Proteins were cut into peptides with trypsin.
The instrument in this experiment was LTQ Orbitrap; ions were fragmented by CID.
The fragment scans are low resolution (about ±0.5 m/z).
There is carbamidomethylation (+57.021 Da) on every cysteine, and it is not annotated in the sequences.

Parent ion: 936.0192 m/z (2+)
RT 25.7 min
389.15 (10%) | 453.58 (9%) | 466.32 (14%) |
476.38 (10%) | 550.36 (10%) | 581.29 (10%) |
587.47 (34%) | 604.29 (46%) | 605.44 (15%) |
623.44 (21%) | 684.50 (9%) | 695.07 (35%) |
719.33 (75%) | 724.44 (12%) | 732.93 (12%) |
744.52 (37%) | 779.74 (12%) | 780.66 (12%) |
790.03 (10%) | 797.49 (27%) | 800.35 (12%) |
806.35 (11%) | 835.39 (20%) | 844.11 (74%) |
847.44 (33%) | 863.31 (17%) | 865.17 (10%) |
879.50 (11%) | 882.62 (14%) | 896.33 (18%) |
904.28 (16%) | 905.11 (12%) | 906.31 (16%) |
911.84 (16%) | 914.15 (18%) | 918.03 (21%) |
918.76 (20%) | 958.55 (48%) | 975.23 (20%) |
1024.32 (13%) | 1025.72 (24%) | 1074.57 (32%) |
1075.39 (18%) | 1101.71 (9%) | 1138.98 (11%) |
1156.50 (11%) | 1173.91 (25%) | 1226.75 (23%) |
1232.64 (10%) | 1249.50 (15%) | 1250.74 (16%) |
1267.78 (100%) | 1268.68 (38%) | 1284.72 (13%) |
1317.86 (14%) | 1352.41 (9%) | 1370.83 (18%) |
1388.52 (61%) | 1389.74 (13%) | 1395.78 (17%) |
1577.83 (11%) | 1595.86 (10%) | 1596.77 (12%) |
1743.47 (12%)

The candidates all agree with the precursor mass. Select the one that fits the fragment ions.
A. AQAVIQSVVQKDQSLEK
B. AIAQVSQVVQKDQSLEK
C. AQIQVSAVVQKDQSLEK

B, namely AIAQVSQVVQKDQSLEK.

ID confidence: 0.99
Assignments: 389.15 (y3), 466.32 (b5-17), 476.38 (y4), 587.47 (y10^2), 604.29 (y5), 605.44 (y5+i), 695.07 (y12^2), 719.33 (y6), 744.52 (y13^2), 797.49 (b8), 844.11 (y15^2), 847.44 (y7), 879.50 (b9-17), 896.33 (b9), 1074.57 (y9), 1075.39 (y9+i), 1250.74 (b12-17), 1267.78 (b12), 1268.68 (b12+i), 1284.72 (y11-17), 1388.52 (y12), 1395.78 (b13), 1577.83 (b15-18), 1595.86 (b15), 1596.77 (b15+i)